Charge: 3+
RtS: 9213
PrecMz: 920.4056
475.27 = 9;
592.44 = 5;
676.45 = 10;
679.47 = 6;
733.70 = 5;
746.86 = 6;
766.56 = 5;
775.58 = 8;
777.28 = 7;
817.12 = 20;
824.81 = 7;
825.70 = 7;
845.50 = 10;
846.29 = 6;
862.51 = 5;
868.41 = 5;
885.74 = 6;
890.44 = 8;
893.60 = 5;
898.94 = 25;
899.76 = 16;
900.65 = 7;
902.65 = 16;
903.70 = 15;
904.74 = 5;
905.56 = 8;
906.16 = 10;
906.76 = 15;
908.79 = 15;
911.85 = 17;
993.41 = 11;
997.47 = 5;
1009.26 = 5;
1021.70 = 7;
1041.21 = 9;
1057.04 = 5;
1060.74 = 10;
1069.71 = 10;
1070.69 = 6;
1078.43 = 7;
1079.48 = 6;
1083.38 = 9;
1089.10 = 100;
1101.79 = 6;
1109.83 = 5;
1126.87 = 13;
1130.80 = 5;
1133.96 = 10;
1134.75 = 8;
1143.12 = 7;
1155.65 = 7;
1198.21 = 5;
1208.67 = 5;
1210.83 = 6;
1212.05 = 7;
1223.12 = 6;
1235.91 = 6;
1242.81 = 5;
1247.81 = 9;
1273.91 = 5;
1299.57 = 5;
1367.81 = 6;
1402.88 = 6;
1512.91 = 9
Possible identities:
  [+43.0058]-TC[+57.0215]AVFGSGDTAYEFFC[+57.0215]GAVDTLEAK - 0.85
Modifications: carbamylation on the N-terminus, carbamidomethylation on C2 and carbamidomethylation on C16
Calculated mass: 2758.1891 Da
Intensity explained: 17%
Bond coverage: 7 of 24
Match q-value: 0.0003
From protein: Probable flavodoxin 2 (ykuP, O34589)
Protein positions: 85-109
Protein's organism: Bacillus subtilis
Neutral mass: 2758.195 Da
Order taken from the database: T1-V4, G8-D9, T10-F14, F15-V19, D20-K25
Assignments: 911.85 (y16^2) | 902.65 (y16-H2O^2) | 1060.74 (y20-H2O^2) | 1069.71 (y20^2) | 676.45 (y6) | 1041.21 (y19^2) | 475.27 (b4) | 775.58 (y7 or b14^2) | 1143.12 (y21^2) | 1210.83 (y11) | 997.47 (y18^2)

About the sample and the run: The sample was prepared from Bacillus subtilis subsp. subtilis str. 168. Sample details: strain: 168 trp+; material: cells; extract: Lys-C digest; method: LTQ Orbitrap Elite, CID. Fragmentation used: CID. Low-resolution MS/MS; allow 0.5 m/z on fragment masses.